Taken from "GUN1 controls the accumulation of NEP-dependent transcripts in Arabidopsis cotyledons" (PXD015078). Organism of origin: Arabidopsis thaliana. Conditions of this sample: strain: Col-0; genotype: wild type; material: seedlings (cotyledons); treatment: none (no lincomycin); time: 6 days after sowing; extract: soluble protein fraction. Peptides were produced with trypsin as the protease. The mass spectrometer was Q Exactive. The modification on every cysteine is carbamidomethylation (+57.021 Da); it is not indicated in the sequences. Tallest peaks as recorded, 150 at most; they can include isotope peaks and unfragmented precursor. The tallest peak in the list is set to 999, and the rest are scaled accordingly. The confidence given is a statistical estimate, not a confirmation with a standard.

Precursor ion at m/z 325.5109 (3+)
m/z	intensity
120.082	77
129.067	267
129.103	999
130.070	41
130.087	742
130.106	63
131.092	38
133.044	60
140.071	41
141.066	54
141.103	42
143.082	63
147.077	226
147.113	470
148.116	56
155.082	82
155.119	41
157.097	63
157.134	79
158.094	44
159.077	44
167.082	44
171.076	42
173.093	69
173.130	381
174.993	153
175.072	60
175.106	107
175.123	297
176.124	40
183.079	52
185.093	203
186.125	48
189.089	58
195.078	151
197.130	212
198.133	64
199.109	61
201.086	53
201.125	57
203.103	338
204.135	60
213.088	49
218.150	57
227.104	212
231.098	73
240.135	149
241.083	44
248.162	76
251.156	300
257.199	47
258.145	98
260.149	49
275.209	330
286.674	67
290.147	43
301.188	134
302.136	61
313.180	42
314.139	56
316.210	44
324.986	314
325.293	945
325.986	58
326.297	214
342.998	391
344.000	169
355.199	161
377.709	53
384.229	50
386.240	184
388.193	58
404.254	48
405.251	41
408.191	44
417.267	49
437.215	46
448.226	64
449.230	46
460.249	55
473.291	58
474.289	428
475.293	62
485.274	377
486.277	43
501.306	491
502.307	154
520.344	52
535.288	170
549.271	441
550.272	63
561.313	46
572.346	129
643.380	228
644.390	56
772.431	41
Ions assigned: 147.113 [y1+ +K]; 275.209 [y2+ +K]; 404.254 [y3+ +E]; 501.306 [y4+ +P]; 251.156 [y4++]; 572.346 [y5+ +A]; 286.674 [y5++]; 643.380 [y6+ +A]; 772.431 [y7+ +E]; 258.145 [y7+++]; 203.103 [b2+ +TT]; 129.103 [y1-H2O+]; 130.087 [y1-NH3+]; 257.199 [y2-H2O+]; 386.240 [y3-H2O+]; 377.709 [y7-H2O++]; 185.093 [b2-H2O+]; 314.139 [b3-H2O+]; 175.106 [a2+]; 240.135 [internal AAP]; 302.136 [internal TEA]; 355.199 [internal PEK]; 130.106 [y1-H2O+ isotope]; 131.092 [y1-NH3+ isotope]; 148.116 [y1+ isotope]; 502.307 [y4+ isotope]
Rank 1: TTEAAPEKK (0.99)
Matched intensity: 40%
Measured neutral mass: 973.511 Da
Stretches of unproven order: none